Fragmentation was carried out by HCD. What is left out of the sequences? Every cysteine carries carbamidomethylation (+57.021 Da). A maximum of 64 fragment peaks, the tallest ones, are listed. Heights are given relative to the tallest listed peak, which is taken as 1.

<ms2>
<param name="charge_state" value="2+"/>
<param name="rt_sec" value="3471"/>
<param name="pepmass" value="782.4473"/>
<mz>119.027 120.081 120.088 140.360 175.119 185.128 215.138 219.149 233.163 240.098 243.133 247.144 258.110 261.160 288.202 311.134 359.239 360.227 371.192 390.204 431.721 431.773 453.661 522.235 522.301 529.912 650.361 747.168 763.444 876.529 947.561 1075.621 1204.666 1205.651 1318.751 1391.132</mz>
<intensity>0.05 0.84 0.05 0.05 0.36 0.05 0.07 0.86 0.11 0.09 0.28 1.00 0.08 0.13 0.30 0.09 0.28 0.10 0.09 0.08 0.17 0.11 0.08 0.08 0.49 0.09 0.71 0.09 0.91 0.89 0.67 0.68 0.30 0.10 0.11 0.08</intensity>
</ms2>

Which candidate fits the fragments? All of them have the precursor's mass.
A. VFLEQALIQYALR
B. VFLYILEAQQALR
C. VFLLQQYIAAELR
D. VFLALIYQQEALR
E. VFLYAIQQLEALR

A; VFLEQALIQYALR. Series b and y, matched ions: 13 for A, 7 for B, 5 for C, 7 for D and 7 for E.

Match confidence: almost certain, 99%
Peak assignments: y1 at 175.119 | y2 at 288.202 | y3 at 359.239 | y4 at 522.301 | y5 at 650.361 | y6 at 763.444 | y7 at 876.529 | y8 at 947.561 | y9 at 1075.621 | y10 at 1204.666 | b2 at 247.144 | b3 at 360.227 | b10 at 1205.651 | a2 at 219.149 | internal-AL at 185.128 | internal-LE-CO at 215.138 | internal-FL-CO at 233.163 | internal-EQ-H2O at 240.098 | internal-LE at 243.133 | internal-EQ at 258.110 | internal-FL at 261.160 | internal-LEQ at 371.192 | internal-FLE at 390.204 | imm(F) at 120.081